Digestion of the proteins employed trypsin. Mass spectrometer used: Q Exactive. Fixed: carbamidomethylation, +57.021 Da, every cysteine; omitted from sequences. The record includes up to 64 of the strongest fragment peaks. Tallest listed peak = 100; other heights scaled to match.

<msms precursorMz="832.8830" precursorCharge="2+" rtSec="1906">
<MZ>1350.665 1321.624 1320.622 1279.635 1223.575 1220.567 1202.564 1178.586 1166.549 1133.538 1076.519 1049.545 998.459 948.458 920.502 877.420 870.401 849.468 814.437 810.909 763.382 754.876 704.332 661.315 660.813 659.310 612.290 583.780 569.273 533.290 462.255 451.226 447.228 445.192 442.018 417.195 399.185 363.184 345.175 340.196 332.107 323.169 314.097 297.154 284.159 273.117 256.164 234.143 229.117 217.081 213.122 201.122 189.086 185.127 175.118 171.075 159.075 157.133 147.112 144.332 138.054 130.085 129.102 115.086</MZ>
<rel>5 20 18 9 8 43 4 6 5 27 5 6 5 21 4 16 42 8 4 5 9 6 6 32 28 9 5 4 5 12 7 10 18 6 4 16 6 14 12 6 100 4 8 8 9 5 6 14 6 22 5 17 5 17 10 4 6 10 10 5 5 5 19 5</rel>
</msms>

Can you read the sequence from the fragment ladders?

Charge 2+ and m/z 832.8830 put the neutral mass of the precursor at 1663.751 Da.

Stepping through the y ions from the C-terminus, beginning from water plus a proton (19.018):
y1 147.112: +128.094 = K
y2 234.143: +87.031 = S
y3 363.184: +129.041 = E
y4 462.255: +99.071 = V
y5 533.290: +71.035 = A
y7 763.382: +230.092 = a gap that could be E + T, or M + V
y8 877.420: +114.038 = N
y9 948.458: +71.038 = A
y10 1076.519: +128.061 = Q
y11 1133.538: +57.019 = G
y12 1220.567: +87.029 = S
Subtract the last y ion from the whole peptide (MH+): 444.19 = an unassigned stretch

The b series goes from the N-terminus, and its starting value is a proton (1.007):
b2 217.081: +216.074 = a gap that could be D + T, or E + S
b3 332.107: +115.026 = D
b4 445.192: +113.085 = L/I

Putting the steps together: <216.074>DLSGQAN<230.092>AVESK. This is not a full sequence. Any L could be I.

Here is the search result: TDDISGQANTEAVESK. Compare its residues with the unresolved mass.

TD weighs 216.075, for the gap of 216.074.
TE weighs 230.090, for the gap of 230.092.
Its calculated mass is 1663.754 Da, and the precursor gives 1663.751.

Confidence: confident
Fragment annotation: 147.11 -> y(1) +K, 234.14 -> y(2) +S, 363.18 -> y(3) +E, 462.26 -> y(4) +V, 533.29 -> y(5) +A, 763.38 -> y(7) +TE, 877.42 -> y(8) +N, 948.46 -> y(9) +A, 1076.52 -> y(10) +Q, 1133.54 -> y(11) +G, 1220.57 -> y(12) +S, 217.08 -> b(2) +TD, 332.11 -> b(3) +D, 445.19 -> b(4) +I, 129.10 -> y(1)-H2O, 130.09 -> y(1)-NH3, 345.18 -> y(3)-H2O, 1202.56 -> y(12)-H2O, 314.10 -> b(3)-H2O, 189.09 -> a(2), 417.20 -> a(4), 201.12 -> internal IS, 229.12 -> internal DI, 273.12 -> internal SGQ